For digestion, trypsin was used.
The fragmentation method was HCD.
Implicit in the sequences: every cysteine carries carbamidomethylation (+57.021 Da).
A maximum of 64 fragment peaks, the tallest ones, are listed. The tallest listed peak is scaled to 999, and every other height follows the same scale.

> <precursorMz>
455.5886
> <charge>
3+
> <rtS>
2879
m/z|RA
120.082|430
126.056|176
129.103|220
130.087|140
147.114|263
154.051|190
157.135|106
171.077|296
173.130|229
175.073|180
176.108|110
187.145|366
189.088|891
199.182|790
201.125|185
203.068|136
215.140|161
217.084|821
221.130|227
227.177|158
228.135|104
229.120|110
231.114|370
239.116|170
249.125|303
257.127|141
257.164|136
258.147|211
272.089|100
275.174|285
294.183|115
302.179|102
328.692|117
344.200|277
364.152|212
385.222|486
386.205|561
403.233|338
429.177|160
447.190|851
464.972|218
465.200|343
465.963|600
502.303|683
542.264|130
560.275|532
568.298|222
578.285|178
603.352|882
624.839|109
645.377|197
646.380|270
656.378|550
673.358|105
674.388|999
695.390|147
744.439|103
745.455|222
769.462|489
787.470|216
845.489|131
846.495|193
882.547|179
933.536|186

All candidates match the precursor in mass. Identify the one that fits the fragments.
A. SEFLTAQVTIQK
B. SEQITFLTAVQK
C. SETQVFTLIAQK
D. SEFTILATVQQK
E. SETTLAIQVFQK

Candidate D.

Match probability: 99%
Fragment matches: 120.08 = imm F; 129.10 = y1-H2O; 130.09 = y1-NH3; 147.11 = y1; 173.13 = internal TV-CO; 187.15 = internal TI-CO; 189.09 = a2; 199.18 = internal IL-CO; 201.13 = internal TV; 215.14 = internal TI; 217.08 = b2; 221.13 = internal FT-CO; 227.18 = internal IL; 228.14 = internal VQ; 231.11 = internal FT-H2O; 249.13 = internal FT; 257.13 = internal QQ; 257.16 = y2-H2O; 258.15 = y2-NH3; 275.17 = y2; 302.18 = y5++; 328.69 = y6-H2O++; 364.15 = b3; 385.22 = y3-H2O; 386.21 = y3-NH3; 403.23 = y3; 447.19 = b4-H2O; 465.20 = b4; 502.30 = y4; 560.28 = b5-H2O; 578.29 = b5; 603.35 = y5; 656.38 = y6-H2O; 673.36 = b6-H2O; 674.39 = y6; 769.46 = y7-H2O; 787.47 = y7; 882.55 = y8-H2O